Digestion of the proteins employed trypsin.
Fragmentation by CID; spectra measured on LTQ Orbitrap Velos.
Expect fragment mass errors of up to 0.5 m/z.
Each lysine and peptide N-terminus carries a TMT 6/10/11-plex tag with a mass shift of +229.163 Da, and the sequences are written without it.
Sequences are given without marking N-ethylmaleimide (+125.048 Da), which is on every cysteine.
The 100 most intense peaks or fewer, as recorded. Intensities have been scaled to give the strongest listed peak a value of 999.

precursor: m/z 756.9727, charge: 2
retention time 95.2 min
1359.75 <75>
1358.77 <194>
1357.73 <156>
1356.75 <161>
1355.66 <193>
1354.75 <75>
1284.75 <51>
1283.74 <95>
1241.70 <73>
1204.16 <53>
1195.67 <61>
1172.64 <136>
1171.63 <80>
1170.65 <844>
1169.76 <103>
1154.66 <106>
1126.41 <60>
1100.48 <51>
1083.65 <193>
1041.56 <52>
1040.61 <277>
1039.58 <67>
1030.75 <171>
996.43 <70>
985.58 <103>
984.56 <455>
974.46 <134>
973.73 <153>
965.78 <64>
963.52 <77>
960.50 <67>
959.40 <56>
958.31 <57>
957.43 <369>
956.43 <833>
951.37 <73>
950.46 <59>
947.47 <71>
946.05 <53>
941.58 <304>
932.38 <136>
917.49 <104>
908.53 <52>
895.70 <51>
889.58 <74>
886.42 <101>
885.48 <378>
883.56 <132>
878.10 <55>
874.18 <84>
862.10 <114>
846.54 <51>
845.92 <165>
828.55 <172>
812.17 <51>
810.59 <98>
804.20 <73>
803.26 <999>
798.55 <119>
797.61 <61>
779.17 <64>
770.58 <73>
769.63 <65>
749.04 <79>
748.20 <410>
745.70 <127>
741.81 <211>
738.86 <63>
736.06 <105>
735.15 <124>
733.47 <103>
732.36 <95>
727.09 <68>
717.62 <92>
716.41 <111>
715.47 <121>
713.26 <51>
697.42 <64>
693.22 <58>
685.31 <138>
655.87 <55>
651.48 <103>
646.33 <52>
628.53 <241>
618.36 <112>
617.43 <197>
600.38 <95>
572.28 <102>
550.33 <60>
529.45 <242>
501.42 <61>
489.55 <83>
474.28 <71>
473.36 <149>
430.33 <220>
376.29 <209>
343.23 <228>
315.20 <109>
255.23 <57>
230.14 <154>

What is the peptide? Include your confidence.
LSVVSLLVNSPR
Certainty: very strong
Alternative assignments: n/a

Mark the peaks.
  255.23 y2-NH3+
  315.20 a1+
  343.23 b1+
  430.33 b2+
  473.36 y4+
  501.42 a3+
  529.45 b3+
  572.28 y5+
  600.38 a4+
  628.53 b4+
  685.31 y6+
  697.42 b5-H2O+
  715.47 b5+
  748.20 p-H2O++
  798.55 y7+
  810.59 b6-H2O+
  828.55 b6+
  885.48 y8+
  886.42 y8+ iso1
  941.58 b7+
  984.56 y9+
  985.58 y9+ iso1
  1040.61 b8+
  1041.56 b8+ iso1
  1083.65 y10+
  1154.66 b9+
  1170.65 y11+
  1171.63 y11+ iso1
  1241.70 b10+

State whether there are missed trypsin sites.
Missed sites: 0.

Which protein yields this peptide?
Alpha-mannosidase 2x (Man2a2, Q8BRK9), residues 661 to 672 (other genes whose proteins hold it: 1).

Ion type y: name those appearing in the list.
y4, y5, y6, y7, y8, y9, y10 and y11.